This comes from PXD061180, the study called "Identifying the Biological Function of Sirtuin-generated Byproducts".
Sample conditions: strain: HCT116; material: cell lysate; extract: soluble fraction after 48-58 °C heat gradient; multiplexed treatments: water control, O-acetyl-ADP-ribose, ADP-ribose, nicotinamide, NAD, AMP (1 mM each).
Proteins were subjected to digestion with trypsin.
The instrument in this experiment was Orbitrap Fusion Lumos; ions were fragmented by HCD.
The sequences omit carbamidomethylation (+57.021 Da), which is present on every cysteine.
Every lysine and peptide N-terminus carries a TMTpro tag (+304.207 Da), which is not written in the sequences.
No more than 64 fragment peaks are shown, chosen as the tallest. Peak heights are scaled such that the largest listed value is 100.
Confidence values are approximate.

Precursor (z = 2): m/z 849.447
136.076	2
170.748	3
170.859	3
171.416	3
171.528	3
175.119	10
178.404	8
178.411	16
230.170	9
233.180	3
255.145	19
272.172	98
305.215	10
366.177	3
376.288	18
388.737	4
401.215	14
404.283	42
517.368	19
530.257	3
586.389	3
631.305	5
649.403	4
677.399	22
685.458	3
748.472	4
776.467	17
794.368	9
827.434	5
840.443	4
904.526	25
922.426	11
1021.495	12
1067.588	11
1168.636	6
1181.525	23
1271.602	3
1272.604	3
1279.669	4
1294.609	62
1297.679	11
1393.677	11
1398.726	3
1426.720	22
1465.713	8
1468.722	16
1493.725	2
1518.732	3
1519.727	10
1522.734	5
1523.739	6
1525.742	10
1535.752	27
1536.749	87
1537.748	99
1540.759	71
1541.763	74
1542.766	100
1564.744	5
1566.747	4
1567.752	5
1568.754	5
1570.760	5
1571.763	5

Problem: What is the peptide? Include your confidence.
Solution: VLCVQYTEEPR
Posterior probability: 99%

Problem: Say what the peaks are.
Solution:
  272.172 y(2)
  1294.609 y(10)
  404.283 b(1)
  904.526 b(5)
  1181.525 y(9)
  1426.720 b(9)
  677.399 b(3)
  517.368 b(2)
  255.145 y(2)-NH3
  376.288 a(1)
  776.467 b(4)
  401.215 y(3)
  1021.495 y(8)
  1297.679 b(8)
  922.426 y(7)
  1067.588 b(6)
  305.215 whole tag
  175.119 y(1)
  794.368 y(6)
  1168.636 b(7)
  631.305 y(5)
  649.403 a(3)
  748.472 a(4)
  840.443 precursor-H2O 2+
  1279.669 b(8)-H2O
  530.257 y(4)
  1398.726 a(9)
  136.076 immonium Y